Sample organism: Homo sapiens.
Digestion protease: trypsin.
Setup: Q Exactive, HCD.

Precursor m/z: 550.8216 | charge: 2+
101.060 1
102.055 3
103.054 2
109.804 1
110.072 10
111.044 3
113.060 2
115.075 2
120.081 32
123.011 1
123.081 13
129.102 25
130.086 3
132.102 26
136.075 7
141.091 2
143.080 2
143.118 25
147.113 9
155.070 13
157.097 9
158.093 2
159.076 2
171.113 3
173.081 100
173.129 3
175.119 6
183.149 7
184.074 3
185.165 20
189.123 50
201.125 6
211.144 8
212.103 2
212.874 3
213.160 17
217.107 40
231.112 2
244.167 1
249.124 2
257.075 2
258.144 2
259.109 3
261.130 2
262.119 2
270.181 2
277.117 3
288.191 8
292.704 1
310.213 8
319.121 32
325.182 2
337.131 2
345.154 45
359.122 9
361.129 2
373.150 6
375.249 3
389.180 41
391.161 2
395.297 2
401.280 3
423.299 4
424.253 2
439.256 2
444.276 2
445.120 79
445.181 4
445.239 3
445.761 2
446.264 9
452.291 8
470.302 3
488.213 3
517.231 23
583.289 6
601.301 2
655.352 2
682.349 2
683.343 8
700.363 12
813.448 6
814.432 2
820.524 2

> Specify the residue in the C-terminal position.
Leucine or isoleucine, symbol L/I.

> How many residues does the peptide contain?
The peptide is 10 residues long.

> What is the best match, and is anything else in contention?
EFNPLVIVGL 0.99

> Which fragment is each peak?
a1 = 102.055, imm(F) = 120.081, y1 = 132.102, y2-H2O = 171.113, y2 = 189.123, a2 = 249.124, b2-H2O = 259.109, y3-H2O = 270.181, b2 = 277.117, y3 = 288.191, int PLV = 310.213, b3-H2O = 373.150, b3 = 391.161, y4 = 401.280, int PLVI = 423.299, int NPLV = 424.253, b4 = 488.213, b5-H2O = 583.289, b5 = 601.301, b6-H2O = 682.349, b6-NH3 = 683.343, b6 = 700.363, b7 = 813.448

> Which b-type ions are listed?
b2, b3, b4, b5, b6 and b7.

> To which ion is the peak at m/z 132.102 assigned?
That's y1 at m/z 132.102, in other words the last residue (L), charge 1+.

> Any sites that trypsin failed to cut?
No.